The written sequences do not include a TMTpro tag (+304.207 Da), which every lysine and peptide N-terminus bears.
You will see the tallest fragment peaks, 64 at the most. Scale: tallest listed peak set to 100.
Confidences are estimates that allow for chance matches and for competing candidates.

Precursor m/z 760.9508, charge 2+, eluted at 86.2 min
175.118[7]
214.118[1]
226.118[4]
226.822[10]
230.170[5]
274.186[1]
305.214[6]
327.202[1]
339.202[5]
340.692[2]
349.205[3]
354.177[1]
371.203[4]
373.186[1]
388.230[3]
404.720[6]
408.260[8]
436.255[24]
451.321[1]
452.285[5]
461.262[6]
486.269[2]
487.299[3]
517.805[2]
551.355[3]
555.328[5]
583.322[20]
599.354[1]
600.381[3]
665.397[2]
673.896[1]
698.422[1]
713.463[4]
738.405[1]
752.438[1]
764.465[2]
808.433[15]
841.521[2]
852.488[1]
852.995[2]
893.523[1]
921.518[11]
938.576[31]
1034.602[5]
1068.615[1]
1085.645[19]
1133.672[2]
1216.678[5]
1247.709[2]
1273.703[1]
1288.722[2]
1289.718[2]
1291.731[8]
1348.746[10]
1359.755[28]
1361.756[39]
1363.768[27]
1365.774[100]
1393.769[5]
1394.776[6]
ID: MFPQILVNVR
Posterior probability: 99%
Mods: only the fixed ones
Error: +0.1 ppm
Matched intensity: 41%
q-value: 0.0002
Neutral mass: 1519.887 Da
Fragment matches:
175.118  y1
274.186  y2
388.230  y3
487.299  y4
600.381  y5
713.463  y6
841.521  y7
938.576  y8
1085.645  y9
436.255  b1
583.322  b2
808.433  b4
921.518  b5
1034.602  b6
1133.672  b7
1247.709  b8
371.203  y3-NH3
1068.615  y9-NH3
408.260  a1
555.328  a2
893.523  a5
752.438  precursor-NH3^2
327.202  internal LVN
339.202  internal PQI
373.186  internal FPQ
452.285  internal PQIL
486.269  internal FPQI
551.355  internal PQILV
665.397  internal PQILVN
305.214  intact tag

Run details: Proteins were cut into peptides with trypsin. The mass spectrometer was Orbitrap Fusion Lumos.